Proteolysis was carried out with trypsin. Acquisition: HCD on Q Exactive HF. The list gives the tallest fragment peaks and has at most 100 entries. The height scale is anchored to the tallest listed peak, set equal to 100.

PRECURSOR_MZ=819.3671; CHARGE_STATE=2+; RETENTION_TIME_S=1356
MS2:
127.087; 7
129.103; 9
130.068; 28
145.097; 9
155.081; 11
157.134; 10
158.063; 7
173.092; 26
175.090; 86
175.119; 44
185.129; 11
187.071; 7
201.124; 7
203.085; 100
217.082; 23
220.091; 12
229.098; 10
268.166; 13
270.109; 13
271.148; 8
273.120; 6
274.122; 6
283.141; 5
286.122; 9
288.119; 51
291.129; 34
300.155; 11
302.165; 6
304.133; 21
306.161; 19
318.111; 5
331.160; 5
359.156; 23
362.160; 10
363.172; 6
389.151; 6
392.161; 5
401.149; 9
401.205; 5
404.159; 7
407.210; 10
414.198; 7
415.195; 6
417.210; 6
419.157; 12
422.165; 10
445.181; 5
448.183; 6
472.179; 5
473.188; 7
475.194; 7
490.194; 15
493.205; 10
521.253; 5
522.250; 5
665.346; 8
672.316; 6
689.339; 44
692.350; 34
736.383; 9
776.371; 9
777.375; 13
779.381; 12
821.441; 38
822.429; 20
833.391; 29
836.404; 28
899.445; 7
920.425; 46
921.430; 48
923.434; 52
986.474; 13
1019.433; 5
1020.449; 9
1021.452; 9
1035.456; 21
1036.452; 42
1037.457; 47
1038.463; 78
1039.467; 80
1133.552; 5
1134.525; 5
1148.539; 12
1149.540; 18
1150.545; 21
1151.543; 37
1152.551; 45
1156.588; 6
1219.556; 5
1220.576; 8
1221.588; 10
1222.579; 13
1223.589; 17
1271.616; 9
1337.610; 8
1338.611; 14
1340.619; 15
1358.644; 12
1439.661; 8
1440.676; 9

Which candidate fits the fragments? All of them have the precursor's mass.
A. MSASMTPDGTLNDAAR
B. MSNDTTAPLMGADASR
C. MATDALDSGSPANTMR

C: MATDALDSGSPANTMR.

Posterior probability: 99%
Peak identities: {"a2": 175.090, "y1": 175.119, "b2": 203.085, "int ATD-H2O": 270.109, "int PAN": 283.141, "b3-H2O": 286.122, "int ATD": 288.119, "int DAL": 300.155, "b3": 304.133, "y2": 306.161, "int ATDA": 359.156, "b4-H2O": 401.149, "int TDAL": 401.205, "y3": 407.210, "b4": 419.157, "b5-H2O": 472.179, "b5": 490.194, "y4": 521.253, "y6-NH3": 672.316, "y6": 689.339, "y7": 776.371, "y8": 833.391, "y9": 920.425, "y9 isotope": 921.430, "y10": 1035.456, "y11": 1148.539, "y12": 1219.556}